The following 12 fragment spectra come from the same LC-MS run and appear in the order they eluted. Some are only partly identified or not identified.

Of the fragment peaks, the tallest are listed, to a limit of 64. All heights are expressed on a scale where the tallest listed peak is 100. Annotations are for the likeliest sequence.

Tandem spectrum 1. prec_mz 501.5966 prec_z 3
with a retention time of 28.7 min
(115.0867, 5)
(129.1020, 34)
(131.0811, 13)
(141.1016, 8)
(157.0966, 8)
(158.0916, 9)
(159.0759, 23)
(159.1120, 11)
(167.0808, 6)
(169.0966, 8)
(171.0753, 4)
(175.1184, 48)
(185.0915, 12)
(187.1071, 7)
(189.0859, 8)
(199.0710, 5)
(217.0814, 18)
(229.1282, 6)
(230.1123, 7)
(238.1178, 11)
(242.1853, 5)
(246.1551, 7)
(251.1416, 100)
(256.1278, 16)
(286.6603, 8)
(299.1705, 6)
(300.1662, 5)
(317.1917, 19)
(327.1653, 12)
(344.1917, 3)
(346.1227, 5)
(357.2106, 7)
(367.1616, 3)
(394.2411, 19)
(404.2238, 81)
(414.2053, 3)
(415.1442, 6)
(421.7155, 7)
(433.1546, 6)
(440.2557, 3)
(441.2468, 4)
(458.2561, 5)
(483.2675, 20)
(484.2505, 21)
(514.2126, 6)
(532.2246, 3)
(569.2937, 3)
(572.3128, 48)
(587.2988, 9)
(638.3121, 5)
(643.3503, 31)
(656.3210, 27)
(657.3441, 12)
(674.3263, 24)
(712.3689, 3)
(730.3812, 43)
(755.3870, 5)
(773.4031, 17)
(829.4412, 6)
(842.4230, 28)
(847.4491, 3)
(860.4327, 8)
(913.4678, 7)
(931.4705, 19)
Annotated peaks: 175.12 y1 +R, 246.16 y2 +A, 317.19 y3 +A, 404.22 y4 +S, 251.14 y5++ +P, 572.31 y6 +A, 286.66 y6++, 643.35 y7 +A, 730.38 y8 +S, 242.19 b2 +KL, 357.21 b3 +N(+0.98), 458.26 b4 +T, 587.30 b5 +E, 674.33 b6 +S, 773.40 b7 +V, 860.43 b8 +S, 931.47 b9 +A, 158.09 y1-NH3, 229.13 y2-NH3, 300.17 y3-NH3, 483.27 y5-H2O, 484.25 y5-NH3, 712.37 y8-H2O, 569.29 b5-H2O, 656.32 b6-H2O, 755.39 b7-H2O, 842.42 b8-H2O, 421.72 b8-H2O++, 131.08 internal-SA-CO, 141.10 internal-AP-CO, 157.10 internal-PS-CO, 159.08 internal-SA, 159.11 internal-SV-CO, 167.08 internal-PS-H2O, 169.10 internal-AP, 185.09 internal-PS, 187.11 internal-SV, 189.09 internal-N(+0.98)T-CO, 199.07 internal-N(+0.98)T-H2O, 217.08 internal-N(+0.98)T, 230.11 internal-SAA, 238.12 internal-APS-H2O, 256.13 internal-APS, 327.17 internal-SAAP, 346.12 internal-N(+0.98)TE, 433.15 internal-N(+0.98)TES
Peptide: KLN(+0.98)TESVSAAPSAAR
Confidence: confident
Modifications: deamidation on N3
Error: -3.8 ppm
Order not shown by the fragments: K1-L2

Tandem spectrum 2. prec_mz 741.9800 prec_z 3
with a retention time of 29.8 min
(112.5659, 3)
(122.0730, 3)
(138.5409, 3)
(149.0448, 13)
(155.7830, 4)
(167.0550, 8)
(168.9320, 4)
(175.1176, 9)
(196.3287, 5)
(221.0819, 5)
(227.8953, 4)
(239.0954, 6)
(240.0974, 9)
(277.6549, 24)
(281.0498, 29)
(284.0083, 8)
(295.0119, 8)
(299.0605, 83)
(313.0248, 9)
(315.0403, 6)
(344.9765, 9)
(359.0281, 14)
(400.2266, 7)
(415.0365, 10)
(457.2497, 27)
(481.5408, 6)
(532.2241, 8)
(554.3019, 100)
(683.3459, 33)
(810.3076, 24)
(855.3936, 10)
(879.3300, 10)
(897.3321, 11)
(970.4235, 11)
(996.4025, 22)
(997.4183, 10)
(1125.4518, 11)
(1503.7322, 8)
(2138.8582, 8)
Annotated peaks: 175.12 y1 +R, 400.23 y3 +PQ, 457.25 y4 +G, 554.30 y5 +P, 277.65 y5++, 683.35 y6 +E, 855.39 y8 +GD, 970.42 y9 +D, 532.22 b4, 810.31 b6 +YD, 897.33 b7 +S, 996.40 b8 +V, 1125.45 b9 +E, 879.33 b7-H2O
Peptide: MREDYDSVEQDGDEPGPQR with an M+1 precursor
Confidence: fairly confident
Modifications: none
Order not shown by the fragments: M1-D4, Y5-D6, G12-D13, P17-Q18

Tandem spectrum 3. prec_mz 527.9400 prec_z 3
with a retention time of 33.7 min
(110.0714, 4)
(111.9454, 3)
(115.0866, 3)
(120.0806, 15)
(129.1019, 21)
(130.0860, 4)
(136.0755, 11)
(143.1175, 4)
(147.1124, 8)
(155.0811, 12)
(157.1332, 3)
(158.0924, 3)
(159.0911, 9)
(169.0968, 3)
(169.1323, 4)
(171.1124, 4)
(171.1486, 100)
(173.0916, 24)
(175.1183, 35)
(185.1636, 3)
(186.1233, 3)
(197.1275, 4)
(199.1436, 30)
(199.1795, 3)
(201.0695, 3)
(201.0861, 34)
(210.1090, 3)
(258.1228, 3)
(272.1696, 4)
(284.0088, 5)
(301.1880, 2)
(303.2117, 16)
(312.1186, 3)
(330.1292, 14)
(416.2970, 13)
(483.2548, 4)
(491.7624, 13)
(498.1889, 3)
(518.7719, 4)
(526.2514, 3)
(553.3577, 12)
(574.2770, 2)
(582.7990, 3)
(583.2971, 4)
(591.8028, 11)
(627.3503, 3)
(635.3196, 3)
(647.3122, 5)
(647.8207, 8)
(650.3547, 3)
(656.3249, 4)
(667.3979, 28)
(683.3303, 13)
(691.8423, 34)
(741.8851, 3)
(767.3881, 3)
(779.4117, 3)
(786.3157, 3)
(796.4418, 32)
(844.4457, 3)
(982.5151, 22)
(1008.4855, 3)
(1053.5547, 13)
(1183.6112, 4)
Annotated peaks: 175.12 y1 +R, 303.21 y2 +K, 416.30 y3 +L, 553.36 y4 +H, 667.40 y5 +N, 796.44 y6 +E, 982.52 y7 +W, 491.76 y7++, 1053.55 y8 +A, 591.80 y9++ +E, 656.32 y10++ +E, 691.84 y11++ +A, 199.14 b2 +VV, 158.09 y1-NH3, 779.41 y6-NH3, 483.25 y7-NH3++, 518.77 y8-NH3++, 582.80 y9-H2O++, 647.31 y10-H2O++, 683.33 y11-NH3++, 171.15 a2, 143.12 internal-VA-CO, 171.11 internal-VA, 173.09 internal-AE-CO, 201.09 internal-AE, 258.12 internal-AW, 312.12 internal-AEE-H2O, 330.13 internal-AEE, 110.07 immonium H, 159.09 immonium W, 583.30 y9-H2O++ M+1
Peptide: VVAEEAWENHLKR with an M+1 precursor
Confidence: fairly confident
Modifications: none
Order not shown by the fragments: none

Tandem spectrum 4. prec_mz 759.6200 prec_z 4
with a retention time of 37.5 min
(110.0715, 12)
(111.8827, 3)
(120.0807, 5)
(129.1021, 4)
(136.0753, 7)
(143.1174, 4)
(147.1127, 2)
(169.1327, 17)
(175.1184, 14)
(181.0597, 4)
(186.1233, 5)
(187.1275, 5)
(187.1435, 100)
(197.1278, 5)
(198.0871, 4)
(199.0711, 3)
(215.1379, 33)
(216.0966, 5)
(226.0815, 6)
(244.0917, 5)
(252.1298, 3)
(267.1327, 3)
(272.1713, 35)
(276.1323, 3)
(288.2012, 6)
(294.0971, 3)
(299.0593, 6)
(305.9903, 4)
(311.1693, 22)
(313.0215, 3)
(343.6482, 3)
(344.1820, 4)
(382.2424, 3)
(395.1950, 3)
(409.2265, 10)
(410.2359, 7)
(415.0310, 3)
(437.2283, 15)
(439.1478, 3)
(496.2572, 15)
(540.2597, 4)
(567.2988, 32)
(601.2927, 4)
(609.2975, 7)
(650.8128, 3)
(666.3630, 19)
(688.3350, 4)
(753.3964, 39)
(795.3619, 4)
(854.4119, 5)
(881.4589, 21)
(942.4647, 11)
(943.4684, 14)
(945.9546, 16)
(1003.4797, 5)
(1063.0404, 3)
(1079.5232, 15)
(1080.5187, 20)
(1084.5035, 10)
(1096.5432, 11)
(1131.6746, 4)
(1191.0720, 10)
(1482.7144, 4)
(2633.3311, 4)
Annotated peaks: 175.12 y1 +R, 272.17 y2 +P, 409.23 y3 +H, 496.26 y4 +S, 567.30 y5 +A, 666.36 y6 +V, 753.40 y7 +S, 881.46 y8 +Q, 1096.54 y10 +SQ, 1482.71 y14, 945.95 y18++, 1084.50 y20++ +YN, 1191.07 y22++ +NV, 215.14 b2 +TL, 344.18 b3 +E, 1079.52 y10-NH3, 540.26 y10-NH3++, 197.13 b2-H2O, 187.14 a2, 198.09 internal-SQ-H2O, 216.10 internal-SQ, 226.08 internal-EN-H2O, 244.09 internal-EN, 311.17 internal-NPV, 410.24 internal-PVNV, 110.07 immonium H, 136.08 immonium Y, 1080.52 y10-NH3 M+1
Peptide: TLENPVNVYNPSHSDSLASQQSVASHPR with an M+1 precursor
Confidence: fairly confident
Modifications: none
Order not shown by the fragments: T1-L2, N4-V6, N7-V8, Y9-N10, P11-S14, D15-A18, S19-Q20

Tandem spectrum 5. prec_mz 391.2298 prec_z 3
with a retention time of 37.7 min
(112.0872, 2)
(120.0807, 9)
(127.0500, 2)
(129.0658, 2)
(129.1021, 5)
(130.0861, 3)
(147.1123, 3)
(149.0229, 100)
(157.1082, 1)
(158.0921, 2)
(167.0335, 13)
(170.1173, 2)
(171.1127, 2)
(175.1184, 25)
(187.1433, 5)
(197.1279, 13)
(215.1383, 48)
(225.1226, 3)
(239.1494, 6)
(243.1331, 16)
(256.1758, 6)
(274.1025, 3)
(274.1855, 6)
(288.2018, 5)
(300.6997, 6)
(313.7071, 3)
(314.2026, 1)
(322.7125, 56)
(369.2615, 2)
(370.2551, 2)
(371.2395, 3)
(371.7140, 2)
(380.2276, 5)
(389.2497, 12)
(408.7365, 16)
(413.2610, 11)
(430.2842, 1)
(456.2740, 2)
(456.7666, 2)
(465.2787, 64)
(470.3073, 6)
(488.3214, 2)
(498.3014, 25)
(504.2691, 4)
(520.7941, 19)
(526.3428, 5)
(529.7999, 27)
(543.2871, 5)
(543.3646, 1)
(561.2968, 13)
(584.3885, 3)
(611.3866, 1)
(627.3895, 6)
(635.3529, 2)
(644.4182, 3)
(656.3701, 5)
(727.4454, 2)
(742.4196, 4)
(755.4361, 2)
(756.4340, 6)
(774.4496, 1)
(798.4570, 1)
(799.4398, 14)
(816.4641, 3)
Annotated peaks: 175.12 y1 +R, 274.19 y2 +V, 430.28 y3 +R, 644.42 y5 +TI, 322.71 y5++, 380.23 y6++ +D, 816.46 y7 +G, 408.74 y7++, 465.28 y8++ +I, 529.80 y9++ +E, 243.13 b2 +IE, 157.11 y1-H2O, 158.09 y1-NH3, 256.18 y2-H2O, 413.26 y3-NH3, 526.34 y4-NH3, 627.39 y5-NH3, 313.71 y5-H2O++, 314.20 y5-NH3++, 742.42 y6-NH3, 371.71 y6-NH3++, 798.46 y7-H2O, 799.44 y7-NH3, 456.27 y8-H2O++, 456.77 y8-NH3++, 520.79 y9-H2O++, 225.12 b2-H2O, 215.14 a2, 171.11 internal-IG, 274.10 internal-GDT, 369.26 internal-IRV, 371.24 internal-TIR, 470.31 internal-TIRV, 112.09 immonium R-NH3
Peptide: IEIGDTIRVR
Confidence: confident
Modifications: none
Error: -3.8 ppm
Order not shown by the fragments: T6-I7

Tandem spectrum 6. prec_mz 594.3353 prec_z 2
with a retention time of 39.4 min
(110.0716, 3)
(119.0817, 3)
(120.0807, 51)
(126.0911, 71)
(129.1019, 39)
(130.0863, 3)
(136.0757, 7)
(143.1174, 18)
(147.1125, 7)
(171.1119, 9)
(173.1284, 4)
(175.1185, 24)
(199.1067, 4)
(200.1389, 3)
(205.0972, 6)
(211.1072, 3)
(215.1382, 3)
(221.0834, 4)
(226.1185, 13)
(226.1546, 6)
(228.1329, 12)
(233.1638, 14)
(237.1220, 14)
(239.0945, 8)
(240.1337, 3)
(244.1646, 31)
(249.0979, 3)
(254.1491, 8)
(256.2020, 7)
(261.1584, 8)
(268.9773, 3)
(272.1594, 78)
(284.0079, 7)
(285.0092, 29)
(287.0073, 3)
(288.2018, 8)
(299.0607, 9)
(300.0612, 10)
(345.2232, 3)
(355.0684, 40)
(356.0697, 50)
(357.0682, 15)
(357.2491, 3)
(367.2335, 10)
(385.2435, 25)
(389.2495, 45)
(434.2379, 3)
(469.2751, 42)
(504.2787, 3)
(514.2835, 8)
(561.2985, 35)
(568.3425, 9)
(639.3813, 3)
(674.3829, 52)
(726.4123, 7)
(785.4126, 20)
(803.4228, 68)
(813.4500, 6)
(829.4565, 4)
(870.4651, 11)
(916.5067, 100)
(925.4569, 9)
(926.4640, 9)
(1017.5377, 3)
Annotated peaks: 175.12 y1 +R, 288.20 y2 +I, 389.25 y3 +T, 504.28 y4 +D, 561.30 y5 +G, 674.38 y6 +I, 803.42 y7 +E, 916.51 y8 +I, 272.16 b2 +(+42.01)-TK, 385.24 b3 +I, 514.28 b4 +E, 785.41 y7-H2O, 254.15 b2-H2O, 367.23 b3-H2O, 244.16 a2, 357.25 a3, 143.12 internal-IG-CO, 171.11 internal-IG, 215.14 internal-TI
Peptide: (+42.01)-TKIEIGDTIR
Confidence: confident
Modifications: acetylation on the N-terminus
Error: +0.2 ppm
Order not shown by the fragments: T1-K2

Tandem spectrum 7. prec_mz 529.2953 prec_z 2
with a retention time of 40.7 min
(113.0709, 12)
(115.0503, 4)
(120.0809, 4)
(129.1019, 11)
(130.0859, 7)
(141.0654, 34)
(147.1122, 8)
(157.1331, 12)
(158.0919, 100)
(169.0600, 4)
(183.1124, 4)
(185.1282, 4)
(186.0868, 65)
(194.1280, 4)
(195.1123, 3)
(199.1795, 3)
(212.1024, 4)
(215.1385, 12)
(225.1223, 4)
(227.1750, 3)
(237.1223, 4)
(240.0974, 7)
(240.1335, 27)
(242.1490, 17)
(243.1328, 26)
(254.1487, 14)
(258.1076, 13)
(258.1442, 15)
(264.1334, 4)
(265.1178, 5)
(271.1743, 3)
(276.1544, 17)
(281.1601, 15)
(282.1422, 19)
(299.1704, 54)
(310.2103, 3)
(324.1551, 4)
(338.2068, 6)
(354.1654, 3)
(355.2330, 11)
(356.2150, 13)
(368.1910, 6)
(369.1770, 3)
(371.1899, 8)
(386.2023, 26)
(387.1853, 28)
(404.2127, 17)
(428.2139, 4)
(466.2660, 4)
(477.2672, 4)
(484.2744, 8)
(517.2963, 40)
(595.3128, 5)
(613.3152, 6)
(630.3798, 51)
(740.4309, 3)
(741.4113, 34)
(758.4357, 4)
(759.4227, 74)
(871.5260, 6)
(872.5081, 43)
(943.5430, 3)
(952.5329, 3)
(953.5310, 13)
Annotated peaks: 147.11 y1 +K, 276.15 y2 +E, 404.21 y3 +Q, 517.30 y4 +L, 630.38 y5 +L, 759.42 y6 +Q(+0.98), 872.51 y7 +I, 943.54 y8 +A, 186.09 b2 +NA, 299.17 b3 +I, 428.21 b4 +Q(+0.98), 129.10 y1-H2O, 130.09 y1-NH3, 258.14 y2-H2O, 386.20 y3-H2O, 387.19 y3-NH3, 741.41 y6-H2O, 169.06 b2-NH3, 281.16 b3-H2O, 282.14 b3-NH3, 158.09 a2, 271.17 a3, 157.13 internal-AI-CO, 185.13 internal-AI, 199.18 internal-LL-CO, 215.14 internal-IQ(+0.98)-CO, 227.18 internal-LL, 240.10 internal-QE-H2O, 242.15 internal-LQ, 243.13 internal-IQ(+0.98), 258.11 internal-QE, 355.23 internal-LLQ, 356.22 internal-IQ(+0.98)L, 371.19 internal-LQE, 484.27 internal-Q(+0.98)LLQ
Peptide: NAIQ(+0.98)LLQEK
Confidence: confident
Modifications: deamidation on Q4
Error: -5.2 ppm
Order not shown by the fragments: none

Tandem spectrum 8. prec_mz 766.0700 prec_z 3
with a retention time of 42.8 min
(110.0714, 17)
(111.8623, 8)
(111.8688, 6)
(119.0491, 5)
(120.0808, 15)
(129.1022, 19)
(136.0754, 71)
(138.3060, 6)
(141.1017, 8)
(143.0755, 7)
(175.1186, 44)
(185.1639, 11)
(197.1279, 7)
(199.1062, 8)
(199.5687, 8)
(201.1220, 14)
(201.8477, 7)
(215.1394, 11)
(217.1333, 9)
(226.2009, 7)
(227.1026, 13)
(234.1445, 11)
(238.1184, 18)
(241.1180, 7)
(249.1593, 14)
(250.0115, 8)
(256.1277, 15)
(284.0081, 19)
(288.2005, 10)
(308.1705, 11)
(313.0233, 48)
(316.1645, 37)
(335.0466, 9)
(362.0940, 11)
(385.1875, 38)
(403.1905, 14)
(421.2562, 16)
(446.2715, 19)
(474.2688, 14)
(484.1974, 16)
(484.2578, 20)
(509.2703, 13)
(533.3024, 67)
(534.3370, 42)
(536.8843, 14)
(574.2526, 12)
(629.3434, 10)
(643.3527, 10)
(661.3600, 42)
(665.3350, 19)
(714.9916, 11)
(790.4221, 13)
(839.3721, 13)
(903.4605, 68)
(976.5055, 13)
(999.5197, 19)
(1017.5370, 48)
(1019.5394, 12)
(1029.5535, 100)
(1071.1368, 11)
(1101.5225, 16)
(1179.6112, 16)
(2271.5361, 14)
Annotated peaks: 175.12 y1 +R, 288.20 y2 +I, 446.27 y4 +GT, 533.30 y5 +S, 661.36 y6 +Q, 903.46 y8 +NQ, 1179.61 y10 +YL, 308.17 b3 +IGH, 421.26 b4 +L, 534.34 b5 +L, 1017.54 b9, 509.27 b9++, 643.35 y6-H2O, 999.52 b9-H2O, 197.13 internal-TI-H2O, 199.11 internal-PE-CO, 215.14 internal-TI, 227.10 internal-PE, 110.07 immonium H, 136.08 immonium Y
Peptide: IGHLLPEEQVYLNQQSGTIR with an M+1 precursor
Confidence: fairly confident
Modifications: none
Order not shown by the fragments: I1-H3, P6-Q9, Y11-L12, N13-Q14, G17-T18

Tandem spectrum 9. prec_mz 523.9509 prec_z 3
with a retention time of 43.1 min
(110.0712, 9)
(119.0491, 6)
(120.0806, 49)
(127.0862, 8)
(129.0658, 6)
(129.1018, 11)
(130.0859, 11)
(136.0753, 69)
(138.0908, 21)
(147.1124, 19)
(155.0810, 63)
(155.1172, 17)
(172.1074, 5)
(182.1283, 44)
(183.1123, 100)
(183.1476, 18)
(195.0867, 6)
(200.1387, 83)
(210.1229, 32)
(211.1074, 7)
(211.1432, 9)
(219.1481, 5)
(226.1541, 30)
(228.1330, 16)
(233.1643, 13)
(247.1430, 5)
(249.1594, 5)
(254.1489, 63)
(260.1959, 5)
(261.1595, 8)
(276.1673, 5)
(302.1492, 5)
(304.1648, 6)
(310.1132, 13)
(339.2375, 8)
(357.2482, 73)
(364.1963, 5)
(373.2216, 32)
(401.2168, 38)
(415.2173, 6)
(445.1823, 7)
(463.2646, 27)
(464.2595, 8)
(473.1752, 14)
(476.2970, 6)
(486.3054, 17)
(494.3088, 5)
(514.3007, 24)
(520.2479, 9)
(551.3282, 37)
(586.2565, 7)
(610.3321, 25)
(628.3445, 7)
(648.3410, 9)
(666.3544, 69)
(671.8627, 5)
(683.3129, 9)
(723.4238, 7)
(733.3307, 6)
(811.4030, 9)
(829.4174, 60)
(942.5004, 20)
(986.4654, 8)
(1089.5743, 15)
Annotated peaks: 147.11 y1 +K, 260.20 y2 +I, 357.25 y3 +P, 494.31 y4 +H, 551.33 y5 +G, 276.17 y5++, 666.35 y6 +N(+0.98), 829.42 y7 +Y, 942.50 y8 +L, 1089.57 y9 +F, 671.86 y12++ +PGV, 228.13 b2 +QV, 628.34 b6, 129.10 y1-H2O, 130.09 y1-NH3, 339.24 y3-H2O, 476.30 y4-H2O, 210.12 b2-H2O, 211.11 b2-NH3, 364.20 b4-H2O, 463.26 b5-H2O, 610.33 b6-H2O, 200.14 a2, 127.09 internal-PG-CO, 155.08 internal-PG, 183.15 internal-PI-CO, 195.09 internal-GH, 211.14 internal-PI, 219.15 internal-VF-CO, 233.16 internal-FL-CO, 247.14 internal-VF, 254.15 internal-VPG, 261.16 internal-FL, 304.16 internal-GVF, 310.11 internal-N(+0.98)GH, 401.22 internal-PGVF, 473.18 internal-YN(+0.98)GH, 514.30 internal-PGVFL, 110.07 immonium H, 120.08 immonium F, 136.08 immonium Y
Peptide: QVPGVFLYN(+0.98)GHPIK
Confidence: confident
Modifications: deamidation on N9
Error: -2.7 ppm
Order not shown by the fragments: Q1-V2, P3-V5

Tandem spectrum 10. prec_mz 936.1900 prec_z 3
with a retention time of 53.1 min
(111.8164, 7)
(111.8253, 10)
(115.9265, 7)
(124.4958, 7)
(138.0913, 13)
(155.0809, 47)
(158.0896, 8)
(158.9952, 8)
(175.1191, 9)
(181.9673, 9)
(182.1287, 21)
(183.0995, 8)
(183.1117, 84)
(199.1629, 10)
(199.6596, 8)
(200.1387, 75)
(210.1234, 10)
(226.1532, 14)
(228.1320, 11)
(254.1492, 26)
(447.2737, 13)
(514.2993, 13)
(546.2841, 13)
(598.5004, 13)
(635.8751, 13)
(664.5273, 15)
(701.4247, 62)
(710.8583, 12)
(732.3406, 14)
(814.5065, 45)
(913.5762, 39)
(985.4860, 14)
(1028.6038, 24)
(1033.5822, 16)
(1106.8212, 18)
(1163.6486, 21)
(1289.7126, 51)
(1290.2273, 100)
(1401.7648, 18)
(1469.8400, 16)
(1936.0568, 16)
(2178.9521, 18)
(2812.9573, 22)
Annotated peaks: 175.12 y1 +R, 701.42 y7, 814.51 y8 +L, 913.58 y9 +V, 1028.60 y10 +D, 1033.58 y19++, 1163.65 y21++ +FL, 1290.23 y24++ +PGV, 228.13 b2 +QV, 158.09 y1-NH3, 210.12 b2-H2O, 200.14 a2, 155.08 internal-PG, 254.15 internal-VPG, 514.30 internal-PGVFL
Peptide: QVPGVFLYN(+0.98)GHPIKQVDVLGTVIGVR
Confidence: leaning
Runners-up: QVPGVFLYNGHPIKQ(+0.98)VDVLGTVIGVR (doubtful)
The peaks do not settle the modification site.

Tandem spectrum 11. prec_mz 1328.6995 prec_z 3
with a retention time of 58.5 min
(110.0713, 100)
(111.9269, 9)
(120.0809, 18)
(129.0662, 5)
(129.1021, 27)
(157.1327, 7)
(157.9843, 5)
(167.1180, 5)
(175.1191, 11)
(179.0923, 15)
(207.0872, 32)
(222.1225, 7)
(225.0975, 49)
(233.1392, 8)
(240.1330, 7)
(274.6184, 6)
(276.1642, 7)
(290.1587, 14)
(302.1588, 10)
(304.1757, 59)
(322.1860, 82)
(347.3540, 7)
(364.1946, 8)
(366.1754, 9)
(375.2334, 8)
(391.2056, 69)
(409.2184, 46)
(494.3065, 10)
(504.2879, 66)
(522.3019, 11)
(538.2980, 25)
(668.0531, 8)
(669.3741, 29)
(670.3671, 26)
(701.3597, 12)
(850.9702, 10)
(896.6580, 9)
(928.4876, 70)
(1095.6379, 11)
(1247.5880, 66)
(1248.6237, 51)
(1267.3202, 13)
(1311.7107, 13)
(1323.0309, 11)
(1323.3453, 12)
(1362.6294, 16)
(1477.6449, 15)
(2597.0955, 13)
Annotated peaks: 175.12 y1 +R, 276.16 y2 +T, 375.23 y3 +V, 538.30 y4 +Y, 701.36 y5 +Y, 928.49 y7 +NL, 1247.59 y10 +GFD, 1362.63 y11 +D, 1477.64 y12 +D, 1267.32 y32+++, 322.19 b3 +AIH, 409.22 b4 +S, 522.30 b5 +I, 669.37 b6 +F, 1095.64 b10, 167.12 b2-H2O, 304.18 b3-H2O, 391.21 b4-H2O, 504.29 b5-H2O, 157.13 a2, 494.31 a5, 1323.03 precursor-NH3+++, 207.09 internal-HS-H2O, 225.10 internal-HS, 110.07 immonium H, 120.08 immonium F
Peptide: AIHSIFKNAIQLLQEKGLVFQKDDGFDNLYYVTR
Confidence: fairly confident
Modifications: none
Error: -4.5 ppm
Order not shown by the fragments: A1-I2, K7-I10, Q11-K22, G25-D27, N28-L29

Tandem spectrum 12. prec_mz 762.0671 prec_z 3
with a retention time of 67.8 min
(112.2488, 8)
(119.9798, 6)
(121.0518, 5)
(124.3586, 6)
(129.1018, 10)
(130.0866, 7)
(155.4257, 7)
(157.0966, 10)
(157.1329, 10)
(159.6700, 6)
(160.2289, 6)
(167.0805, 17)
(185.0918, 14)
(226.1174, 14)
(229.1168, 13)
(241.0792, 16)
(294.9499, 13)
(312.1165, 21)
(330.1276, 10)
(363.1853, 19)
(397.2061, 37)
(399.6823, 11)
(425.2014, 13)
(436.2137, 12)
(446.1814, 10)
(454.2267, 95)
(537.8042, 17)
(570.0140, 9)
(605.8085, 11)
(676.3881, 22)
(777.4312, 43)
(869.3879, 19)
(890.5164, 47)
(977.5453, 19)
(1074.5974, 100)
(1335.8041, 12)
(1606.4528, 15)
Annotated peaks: 363.19 y3 +SEK, 676.39 y6 +SLL, 777.43 y7 +T, 890.52 y8 +L, 977.55 y9 +S, 1074.60 y10 +P, 537.80 y10++, 330.13 b3 +EEA, 869.39 b9, 129.10 y1-H2O, 130.09 y1-NH3, 241.08 b2-H2O, 312.12 b3-H2O, 425.20 b4-H2O, 157.10 internal-PS-CO, 167.08 internal-PS-H2O, 185.09 internal-PS, 226.12 internal-PGA, 229.12 internal-LD, 454.23 internal-PGALD
Peptide: EEALSNPGALDLPSLTSLLSEK
Confidence: fairly confident
Modifications: none
Error: -2.2 ppm
Order not shown by the fragments: E1-A3, L4-A9, L10-L12, S17-L19, S20-K22

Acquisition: In terms of species, the sample is from Homo sapiens. Proteolysis: trypsin. The data were collected using HCD fragmentation.